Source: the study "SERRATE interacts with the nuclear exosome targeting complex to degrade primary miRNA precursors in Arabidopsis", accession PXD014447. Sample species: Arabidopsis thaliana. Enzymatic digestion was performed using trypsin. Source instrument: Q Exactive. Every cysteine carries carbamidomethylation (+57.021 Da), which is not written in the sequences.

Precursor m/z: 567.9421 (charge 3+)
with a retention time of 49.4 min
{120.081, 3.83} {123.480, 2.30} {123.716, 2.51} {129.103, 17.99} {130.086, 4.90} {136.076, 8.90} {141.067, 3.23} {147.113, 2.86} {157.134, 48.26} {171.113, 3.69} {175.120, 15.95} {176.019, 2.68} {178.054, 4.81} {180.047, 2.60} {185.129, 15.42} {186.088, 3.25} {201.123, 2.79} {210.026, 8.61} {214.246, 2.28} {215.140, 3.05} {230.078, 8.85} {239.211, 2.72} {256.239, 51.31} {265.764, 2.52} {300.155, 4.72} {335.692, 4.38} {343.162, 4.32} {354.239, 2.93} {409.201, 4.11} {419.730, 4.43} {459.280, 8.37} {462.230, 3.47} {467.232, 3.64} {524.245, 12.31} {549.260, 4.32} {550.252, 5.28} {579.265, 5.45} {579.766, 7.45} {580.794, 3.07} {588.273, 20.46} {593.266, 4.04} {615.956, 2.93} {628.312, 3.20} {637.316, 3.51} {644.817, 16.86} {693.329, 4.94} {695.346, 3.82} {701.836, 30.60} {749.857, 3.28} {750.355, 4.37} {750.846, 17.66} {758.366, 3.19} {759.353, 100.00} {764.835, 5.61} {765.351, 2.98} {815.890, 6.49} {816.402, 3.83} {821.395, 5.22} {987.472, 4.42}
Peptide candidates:
1. ALDNLQTENEDQRR: 99%
Modified residues: none; Molecular formula: C67H112N24O28; Calculated monoisotopic mass: 1700.8078 Da; Backbone bonds with an ion: 9 of 13; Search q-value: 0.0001; Neutral mass: 1700.804 Da; Residues whose order the peaks leave open: T7-E8, N9-D11, Q12-R13
Fragment ions:
| m/z | ion |
|---|---|
| 157.134 | a2+ |
| 175.120 | y1+ |
| 185.129 | b2+ |
| 230.078 | internal-DN |
| 300.155 | b3+ |
| 343.162 | internal-LDN |
| 409.201 | y6++ |
| 459.280 | y3+ |
| 524.245 | y8++ |
| 579.265 | y9-H2O++ |
| 579.766 | y9-NH3++ |
| 588.273 | y9++ |
| 644.817 | y10++ |
| 693.329 | y11-NH3++ |
| 701.836 | y11++ |
| 750.355 | y12-H2O++ |
| 750.846 | y12-NH3++ |
| 759.353 | y12++ |
| 815.890 | y13++ |